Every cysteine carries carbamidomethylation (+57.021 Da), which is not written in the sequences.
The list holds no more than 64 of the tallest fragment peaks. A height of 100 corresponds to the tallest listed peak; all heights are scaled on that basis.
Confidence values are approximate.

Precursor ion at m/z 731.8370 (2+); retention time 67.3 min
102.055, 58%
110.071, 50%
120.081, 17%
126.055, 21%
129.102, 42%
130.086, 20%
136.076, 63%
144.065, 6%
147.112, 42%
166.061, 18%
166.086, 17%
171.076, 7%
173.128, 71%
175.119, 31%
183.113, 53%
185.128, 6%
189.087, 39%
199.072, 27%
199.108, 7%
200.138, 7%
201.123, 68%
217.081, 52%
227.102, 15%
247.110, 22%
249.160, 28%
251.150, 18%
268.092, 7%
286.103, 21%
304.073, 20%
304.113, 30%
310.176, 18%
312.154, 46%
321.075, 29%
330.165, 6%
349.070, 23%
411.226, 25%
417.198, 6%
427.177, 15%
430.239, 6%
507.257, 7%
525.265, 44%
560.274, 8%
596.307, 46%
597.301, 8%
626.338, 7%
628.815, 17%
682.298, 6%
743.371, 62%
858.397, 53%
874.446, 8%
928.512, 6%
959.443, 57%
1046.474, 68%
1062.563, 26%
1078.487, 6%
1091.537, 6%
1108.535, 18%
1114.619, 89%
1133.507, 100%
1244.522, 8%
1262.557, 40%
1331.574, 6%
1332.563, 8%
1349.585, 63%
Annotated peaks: [(147.112, "y1 +K"), (310.176, "y2 +Y"), (411.226, "y3 +T"), (525.265, "y4 +N"), (596.307, "y5 +A"), (743.371, "y6 +F"), (858.397, "y7 +D"), (959.443, "y8 +T"), (1046.474, "y9 +S"), (1133.507, "y10 +S"), (1262.557, "y11 +E"), (1349.585, "y12 +S"), (201.123, "b2 +IS"), (330.165, "b3 +E"), (417.198, "b4 +S"), (129.102, "y1-H2O"), (130.086, "y1-NH3"), (507.257, "y4-H2O"), (1331.574, "y12-H2O"), (1332.563, "y12-NH3"), (183.113, "b2-H2O"), (312.154, "b3-H2O"), (173.128, "a2"), (171.076, "internal-ST-H2O"), (189.087, "internal-ST"), (199.072, "internal-SE-H2O"), (217.081, "internal-SE"), (286.103, "internal-SES-H2O"), (304.113, "internal-SES"), (102.055, "Imm-E"), (120.081, "Imm-F"), (136.076, "Imm-Y")]
Possible peptides:
1. ISESSTDFANTYK - 0.99
Chemical formula: C63H95N15O25
Calculated mass: 1461.6624 Da
Backbone bonds with an ion: 12 of 12
Observed mass: 1461.659 Da

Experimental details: This sample is of Aedes aegypti aegypti origin. Sample conditions: material: eggshell from mature ovarian follicles; extract: 6 M guanidine hydrochloride extraction, gel band; time: 4 days after blood meal. Digestion of the proteins employed trypsin. Run on Q Exactive Plus.